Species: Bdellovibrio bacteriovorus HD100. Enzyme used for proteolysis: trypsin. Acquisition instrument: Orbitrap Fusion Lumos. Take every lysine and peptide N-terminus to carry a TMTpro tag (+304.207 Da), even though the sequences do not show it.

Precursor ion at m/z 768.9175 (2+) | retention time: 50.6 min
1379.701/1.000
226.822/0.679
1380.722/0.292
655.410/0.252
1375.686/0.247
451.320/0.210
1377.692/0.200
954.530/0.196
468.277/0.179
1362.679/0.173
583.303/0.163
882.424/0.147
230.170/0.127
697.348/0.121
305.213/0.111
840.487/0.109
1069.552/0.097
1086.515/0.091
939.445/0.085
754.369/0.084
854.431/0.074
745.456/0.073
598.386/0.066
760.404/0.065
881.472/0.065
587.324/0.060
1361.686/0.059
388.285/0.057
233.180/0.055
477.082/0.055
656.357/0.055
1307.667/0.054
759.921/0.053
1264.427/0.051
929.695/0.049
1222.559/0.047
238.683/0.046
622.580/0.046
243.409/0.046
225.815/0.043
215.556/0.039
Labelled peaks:
451.320,y1
598.386,y2
655.410,y3
840.487,y5
954.530,y6
1069.552,y7
468.277,b1
583.303,b2
697.348,b3
754.369,b4
882.424,b5
939.445,b6
1086.515,b7
854.431,a5
760.404,precursor-NH3(2+)
305.213,whole tag
Rank 1: YDNGQGFK
Chance of being right: 99%
Also possible: none close
PTMs: only the fixed ones | Molecular formula: C57[13C]14H107N13[15N]4O20 | Precursor mass error: -1.6 ppm | Matched intensity: 36% | Cleavages seen: 7 of 7 | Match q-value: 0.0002 | Observed mass: 1535.820 Da | Stretches of unproven order: none